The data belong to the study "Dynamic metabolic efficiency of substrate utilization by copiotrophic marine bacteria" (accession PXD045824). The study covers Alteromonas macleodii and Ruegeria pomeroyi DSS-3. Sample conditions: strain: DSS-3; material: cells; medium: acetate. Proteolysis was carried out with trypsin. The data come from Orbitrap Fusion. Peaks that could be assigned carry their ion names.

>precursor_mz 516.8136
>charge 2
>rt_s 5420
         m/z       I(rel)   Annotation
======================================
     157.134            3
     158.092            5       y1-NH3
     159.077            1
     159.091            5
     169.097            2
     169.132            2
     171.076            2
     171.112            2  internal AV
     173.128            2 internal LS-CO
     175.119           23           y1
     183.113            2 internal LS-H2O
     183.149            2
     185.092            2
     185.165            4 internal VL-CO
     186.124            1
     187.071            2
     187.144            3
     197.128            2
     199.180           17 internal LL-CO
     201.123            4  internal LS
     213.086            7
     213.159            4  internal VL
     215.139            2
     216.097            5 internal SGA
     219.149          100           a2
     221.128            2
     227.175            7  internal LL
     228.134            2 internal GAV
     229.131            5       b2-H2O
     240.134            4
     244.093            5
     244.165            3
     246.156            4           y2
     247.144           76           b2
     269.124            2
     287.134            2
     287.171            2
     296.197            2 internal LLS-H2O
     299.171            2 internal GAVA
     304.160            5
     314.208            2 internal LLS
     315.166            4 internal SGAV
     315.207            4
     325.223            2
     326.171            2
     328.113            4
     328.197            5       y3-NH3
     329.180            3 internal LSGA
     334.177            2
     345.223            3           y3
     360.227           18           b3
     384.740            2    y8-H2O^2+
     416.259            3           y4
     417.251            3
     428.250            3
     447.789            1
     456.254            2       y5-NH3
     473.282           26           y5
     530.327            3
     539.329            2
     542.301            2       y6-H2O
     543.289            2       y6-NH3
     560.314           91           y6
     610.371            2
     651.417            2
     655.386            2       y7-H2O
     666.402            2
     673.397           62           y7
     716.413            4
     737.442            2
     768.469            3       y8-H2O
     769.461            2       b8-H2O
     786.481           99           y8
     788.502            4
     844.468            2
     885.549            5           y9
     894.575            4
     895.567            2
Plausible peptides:
1) FVLLSGAVAR, 0.99
Modifications: none; Calculated monoisotopic mass: 1031.6128 Da; Mass error: -0.1 ppm; Share of listed intensity explained: 84%; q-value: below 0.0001; Observed mass: 1031.613 Da